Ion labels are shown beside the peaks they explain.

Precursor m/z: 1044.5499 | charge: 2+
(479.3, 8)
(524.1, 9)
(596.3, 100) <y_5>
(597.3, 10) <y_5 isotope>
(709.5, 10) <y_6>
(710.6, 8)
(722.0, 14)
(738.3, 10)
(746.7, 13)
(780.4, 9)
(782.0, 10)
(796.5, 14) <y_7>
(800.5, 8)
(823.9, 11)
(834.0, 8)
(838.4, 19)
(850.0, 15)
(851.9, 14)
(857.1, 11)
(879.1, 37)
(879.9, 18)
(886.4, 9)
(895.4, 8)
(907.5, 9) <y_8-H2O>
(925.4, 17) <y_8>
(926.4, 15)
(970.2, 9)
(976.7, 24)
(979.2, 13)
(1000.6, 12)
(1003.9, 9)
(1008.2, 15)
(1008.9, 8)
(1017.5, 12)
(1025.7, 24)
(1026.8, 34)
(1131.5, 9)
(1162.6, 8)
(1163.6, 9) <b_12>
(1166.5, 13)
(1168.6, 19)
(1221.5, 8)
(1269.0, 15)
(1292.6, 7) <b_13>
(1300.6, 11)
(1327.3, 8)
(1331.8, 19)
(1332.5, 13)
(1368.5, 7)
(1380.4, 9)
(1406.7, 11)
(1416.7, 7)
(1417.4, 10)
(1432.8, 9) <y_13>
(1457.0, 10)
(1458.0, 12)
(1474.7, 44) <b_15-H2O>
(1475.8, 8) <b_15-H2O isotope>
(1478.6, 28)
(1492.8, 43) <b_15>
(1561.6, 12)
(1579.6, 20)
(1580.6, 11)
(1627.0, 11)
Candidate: LDSLAGVSSGYIESLPPNIR, 90%
Modifications: none | Precursor mass error: -2.2 ppm | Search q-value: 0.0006 | Order not fixed by the main ion series: L1-V7, S8-I12, P16-R20

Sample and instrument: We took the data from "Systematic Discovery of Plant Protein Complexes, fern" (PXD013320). Organism of origin: Ceratopteris richardii. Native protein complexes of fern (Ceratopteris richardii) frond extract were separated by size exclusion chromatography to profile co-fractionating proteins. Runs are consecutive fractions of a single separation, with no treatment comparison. The sample: run type: fraction series; material: frond extract; extract: native extract, size exclusion chromatography. Proteins were cut into peptides with trypsin. MS instrument: Orbitrap Fusion. Fragment m/z values are accurate only to about 0.5.